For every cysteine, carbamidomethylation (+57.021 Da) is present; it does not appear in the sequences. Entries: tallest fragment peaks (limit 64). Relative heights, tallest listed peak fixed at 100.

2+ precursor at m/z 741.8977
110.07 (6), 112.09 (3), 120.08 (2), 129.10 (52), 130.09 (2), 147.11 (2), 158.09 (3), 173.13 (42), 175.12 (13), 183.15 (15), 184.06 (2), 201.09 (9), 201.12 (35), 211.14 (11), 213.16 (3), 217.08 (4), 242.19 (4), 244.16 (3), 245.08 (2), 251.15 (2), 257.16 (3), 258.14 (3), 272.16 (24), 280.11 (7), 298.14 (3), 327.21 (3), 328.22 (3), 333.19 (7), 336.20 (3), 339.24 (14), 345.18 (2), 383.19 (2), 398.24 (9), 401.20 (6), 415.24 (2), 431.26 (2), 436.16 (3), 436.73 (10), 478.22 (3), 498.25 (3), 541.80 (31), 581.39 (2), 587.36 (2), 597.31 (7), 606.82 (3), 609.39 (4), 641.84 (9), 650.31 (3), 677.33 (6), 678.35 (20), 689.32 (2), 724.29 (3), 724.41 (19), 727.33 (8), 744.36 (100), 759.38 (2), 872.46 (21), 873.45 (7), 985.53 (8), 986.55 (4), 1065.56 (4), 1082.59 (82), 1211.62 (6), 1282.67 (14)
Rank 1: TVAEPIKPGQESAR
Reliability: very high, 99%
Formula: C63H107N19O22
Error: -2.0 ppm
Matched intensity: 71%
Protein: NCKAP1 (MEDL_60441, A0A8S3UT88)
Taxon: Mytilus edulis
Fragment matches: [(112.09, "R-NH3 immonium"), (158.09, "y1-NH3"), (173.13, "a2"), (175.12, "y1"), (183.15, "PI-CO internal"), (201.09, "AE internal"), (201.12, "b2"), (211.14, "PI internal"), (217.08, "ES internal"), (242.19, "IK internal"), (244.16, "a3"), (272.16, "b3"), (298.14, "AEP internal"), (333.19, "y3"), (339.24, "PIK internal"), (383.19, "b4-H2O"), (401.20, "b4"), (436.73, "y8²⁺"), (498.25, "b5"), (541.80, "y10²⁺"), (597.31, "y11-H2O²⁺"), (641.84, "y12²⁺"), (727.33, "y7-NH3"), (744.36, "y7"), (872.46, "y8"), (985.53, "y9"), (1065.56, "y10-NH3"), (1082.59, "y10"), (1282.67, "y12")]

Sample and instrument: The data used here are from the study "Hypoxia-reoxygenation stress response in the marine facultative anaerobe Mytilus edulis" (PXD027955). The specimen is from Mytilus edulis. Proteins were digested with trypsin. Acquisition was done on Q Exactive.